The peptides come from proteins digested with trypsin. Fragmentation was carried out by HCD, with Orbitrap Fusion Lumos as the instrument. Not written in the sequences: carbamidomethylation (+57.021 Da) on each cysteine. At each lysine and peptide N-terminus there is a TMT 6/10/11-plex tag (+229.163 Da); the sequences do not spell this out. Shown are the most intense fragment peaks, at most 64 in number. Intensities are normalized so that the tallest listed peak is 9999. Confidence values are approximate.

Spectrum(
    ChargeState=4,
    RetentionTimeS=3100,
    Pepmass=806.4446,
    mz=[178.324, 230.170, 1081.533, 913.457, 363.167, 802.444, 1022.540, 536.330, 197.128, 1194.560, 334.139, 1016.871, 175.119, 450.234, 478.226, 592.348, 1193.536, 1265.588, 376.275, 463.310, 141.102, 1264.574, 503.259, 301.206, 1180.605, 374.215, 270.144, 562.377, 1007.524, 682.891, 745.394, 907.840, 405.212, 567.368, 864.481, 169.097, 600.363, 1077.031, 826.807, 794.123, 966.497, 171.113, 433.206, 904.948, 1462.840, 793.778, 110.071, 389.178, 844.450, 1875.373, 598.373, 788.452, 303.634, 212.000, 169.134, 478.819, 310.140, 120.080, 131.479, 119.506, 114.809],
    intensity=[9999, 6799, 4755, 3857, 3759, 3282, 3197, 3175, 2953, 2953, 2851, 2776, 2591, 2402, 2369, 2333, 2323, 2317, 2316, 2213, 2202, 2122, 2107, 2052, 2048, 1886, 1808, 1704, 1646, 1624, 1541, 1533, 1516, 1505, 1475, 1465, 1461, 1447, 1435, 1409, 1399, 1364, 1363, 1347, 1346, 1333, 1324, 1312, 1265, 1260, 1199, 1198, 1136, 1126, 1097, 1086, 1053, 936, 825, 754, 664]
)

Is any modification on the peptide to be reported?
No, there is none to report.

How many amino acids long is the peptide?
Peptide length = 22 residues.

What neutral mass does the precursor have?
3221.749 Da; that is (m/z − 1.00728) times 4.

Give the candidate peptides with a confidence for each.
AINAKDQTEATQEKYVLEEAQR
Conf.: 0.99

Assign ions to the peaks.
175.119 = y1; 230.170 = whole tag; 301.206 = b1; 374.215 = y3; 478.819 = b5++; 503.259 = y4; 536.330 = b6++; 600.363 = b7++; 682.891 = y9++; 745.394 = y6; 793.778 = b15+++; 802.444 = y11-H2O++; 826.807 = b16+++; 844.450 = y7; 864.481 = b17+++; 1007.524 = y8; 1016.871 = b21+++